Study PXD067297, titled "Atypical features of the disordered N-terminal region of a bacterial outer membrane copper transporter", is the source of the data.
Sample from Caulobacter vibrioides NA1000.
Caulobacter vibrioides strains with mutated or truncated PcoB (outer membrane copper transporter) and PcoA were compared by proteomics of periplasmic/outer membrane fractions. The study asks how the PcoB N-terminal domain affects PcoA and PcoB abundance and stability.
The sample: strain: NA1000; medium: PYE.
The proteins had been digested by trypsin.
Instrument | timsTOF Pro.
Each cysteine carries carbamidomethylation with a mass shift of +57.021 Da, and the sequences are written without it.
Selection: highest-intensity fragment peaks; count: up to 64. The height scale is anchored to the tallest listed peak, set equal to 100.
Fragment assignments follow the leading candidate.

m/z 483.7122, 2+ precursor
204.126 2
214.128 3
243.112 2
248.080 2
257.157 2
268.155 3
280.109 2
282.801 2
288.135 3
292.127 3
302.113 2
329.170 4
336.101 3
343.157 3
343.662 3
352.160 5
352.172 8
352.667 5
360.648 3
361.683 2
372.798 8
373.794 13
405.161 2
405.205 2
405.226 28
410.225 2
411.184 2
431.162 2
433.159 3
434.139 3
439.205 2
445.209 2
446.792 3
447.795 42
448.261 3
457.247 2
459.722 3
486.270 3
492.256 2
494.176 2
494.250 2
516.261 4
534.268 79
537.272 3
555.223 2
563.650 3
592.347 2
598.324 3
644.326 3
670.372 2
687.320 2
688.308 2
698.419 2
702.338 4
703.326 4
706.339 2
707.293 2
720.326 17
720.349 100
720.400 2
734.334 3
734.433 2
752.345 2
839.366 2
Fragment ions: 405.226 y3; 534.268 y4; 720.349 y5; 433.159 b3; 257.157 y2-NH3; 516.261 y4-H2O; 702.338 y5-H2O; 703.326 y5-NH3; 352.160 y5-NH3 2+; 405.161 a3
Candidate: DMWEMVR
Chance of being right: 0.90
Also possible: none found
Share of listed intensity explained: 53%
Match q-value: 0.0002
Observed mass: 965.410 Da
Residues the ladder does not order: D1-M2, M5-R7